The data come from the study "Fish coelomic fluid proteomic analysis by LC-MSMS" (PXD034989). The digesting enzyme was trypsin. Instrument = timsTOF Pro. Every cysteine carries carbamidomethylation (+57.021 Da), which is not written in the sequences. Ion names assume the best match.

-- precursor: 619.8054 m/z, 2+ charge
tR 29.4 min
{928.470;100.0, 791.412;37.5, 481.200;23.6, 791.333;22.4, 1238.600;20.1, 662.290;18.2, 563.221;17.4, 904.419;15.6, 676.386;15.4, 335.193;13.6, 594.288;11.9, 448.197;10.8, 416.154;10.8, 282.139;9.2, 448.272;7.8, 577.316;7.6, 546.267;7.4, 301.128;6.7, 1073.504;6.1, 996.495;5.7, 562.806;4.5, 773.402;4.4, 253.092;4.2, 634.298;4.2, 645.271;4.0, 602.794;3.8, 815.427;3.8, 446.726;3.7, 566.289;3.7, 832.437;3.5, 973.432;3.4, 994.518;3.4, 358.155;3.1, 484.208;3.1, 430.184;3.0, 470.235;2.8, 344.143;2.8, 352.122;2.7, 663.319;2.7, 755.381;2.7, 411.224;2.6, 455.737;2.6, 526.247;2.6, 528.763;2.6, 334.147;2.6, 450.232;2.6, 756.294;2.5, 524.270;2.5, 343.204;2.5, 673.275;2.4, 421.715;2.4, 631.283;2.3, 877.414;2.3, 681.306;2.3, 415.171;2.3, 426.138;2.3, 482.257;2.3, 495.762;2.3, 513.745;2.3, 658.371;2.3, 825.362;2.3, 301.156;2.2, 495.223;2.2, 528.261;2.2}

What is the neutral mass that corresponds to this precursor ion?
1237.596 Da, which is the difference m/z − 1.00728 multiplied by 2.

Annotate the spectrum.
y3+ 335.193, y4+ 448.272, y5+ 577.316, y6+ 676.386, y7+ 791.412, y8+ 928.470, y9++ 546.267, b3+ 448.197, b4+ 563.221, b5+ 662.290, b6+ 791.333, b7+ 904.419, y6-H2O+ 658.371, y7-H2O+ 773.402, y8-H2O++ 455.737, b3-H2O+ 430.184, b8-H2O+ 973.432, a5+ 634.298, precursor+ 1238.600, int. HD 253.092, int. YH 301.128, int. DVE 344.143, int. YHD 416.154, int. HDVE 481.200

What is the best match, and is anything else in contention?
FYHDVELSTK
Est. probability: 0.99

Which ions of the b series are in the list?
b3, b4, b5, b6 and b7.